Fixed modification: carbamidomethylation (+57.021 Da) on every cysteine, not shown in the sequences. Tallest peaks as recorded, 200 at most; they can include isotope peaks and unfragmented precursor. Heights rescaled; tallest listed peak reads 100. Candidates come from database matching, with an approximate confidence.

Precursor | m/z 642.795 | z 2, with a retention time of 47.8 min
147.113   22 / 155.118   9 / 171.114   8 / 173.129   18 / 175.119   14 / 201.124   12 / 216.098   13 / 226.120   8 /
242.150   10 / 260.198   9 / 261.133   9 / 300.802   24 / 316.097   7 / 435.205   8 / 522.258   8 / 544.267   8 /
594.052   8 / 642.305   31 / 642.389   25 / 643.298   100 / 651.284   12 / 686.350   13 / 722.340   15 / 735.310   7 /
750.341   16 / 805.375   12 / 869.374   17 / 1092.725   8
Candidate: LSSQM(+15.99)AEDM(+15.99)LK
Conf.: 0.99
PTMs: oxidation on M5 and oxidation on M9
Monoisotopic mass: 1283.5737 Da
Matched intensity: 25%
Cleavages seen: 6 of 10
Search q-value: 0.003
Organism: Rattus norvegicus
Neutral mass: 1283.575 Da
Order not shown by the fragments: L1-S2, S3-Q4, A6-E7, D8-M9
Ions assigned: y1 +K = 147.113, y2 +L = 260.198, y4 +DM(+15.99) = 522.258, y6 +AE = 722.340, y7 +M(+15.99) = 869.374, b2 +LS = 201.124, y7-CH4SO = 805.375, a2 = 173.129

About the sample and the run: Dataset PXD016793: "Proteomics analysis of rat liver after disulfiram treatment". Sample from Rattus norvegicus. Experimental condition: strain: Sprague-Dawley; material: liver; treatment: disulfiram; dose: 100 mg/kg body weight; medium: standard diet; time: 12 weeks. Enzyme used for proteolysis: trypsin. The instrument in this experiment was Q Exactive; ions were fragmented by HCD.